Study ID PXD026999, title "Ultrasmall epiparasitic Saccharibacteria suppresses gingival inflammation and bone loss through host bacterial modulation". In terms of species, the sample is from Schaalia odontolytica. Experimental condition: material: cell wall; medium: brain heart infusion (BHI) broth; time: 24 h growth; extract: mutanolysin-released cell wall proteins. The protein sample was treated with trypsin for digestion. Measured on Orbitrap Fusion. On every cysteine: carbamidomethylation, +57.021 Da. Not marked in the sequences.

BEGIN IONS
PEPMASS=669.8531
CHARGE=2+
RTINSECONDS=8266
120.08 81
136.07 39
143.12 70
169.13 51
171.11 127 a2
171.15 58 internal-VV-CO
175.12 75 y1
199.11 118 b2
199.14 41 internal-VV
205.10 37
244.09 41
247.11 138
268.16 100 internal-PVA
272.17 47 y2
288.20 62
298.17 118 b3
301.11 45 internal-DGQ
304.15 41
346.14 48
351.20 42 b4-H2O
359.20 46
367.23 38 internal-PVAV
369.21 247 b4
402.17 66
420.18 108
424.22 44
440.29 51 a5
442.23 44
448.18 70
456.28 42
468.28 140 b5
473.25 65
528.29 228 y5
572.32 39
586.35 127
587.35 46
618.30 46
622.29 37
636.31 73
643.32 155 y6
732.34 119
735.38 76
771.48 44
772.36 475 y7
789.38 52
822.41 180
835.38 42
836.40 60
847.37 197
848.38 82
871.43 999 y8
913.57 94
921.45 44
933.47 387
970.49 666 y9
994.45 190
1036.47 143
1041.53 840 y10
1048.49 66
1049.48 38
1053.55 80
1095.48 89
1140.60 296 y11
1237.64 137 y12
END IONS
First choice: TPVAVVEDGQAPR (prob. 99%)
Mods: none | Monoisotopic mass: 1337.6939 Da | Error: -1.7 ppm | Intensity explained: 59% | Cleavages seen: 10 of 12 | Organism: Schaalia odontolytica | Observed mass: 1337.692 Da | Residues the ladder does not order: G9-A11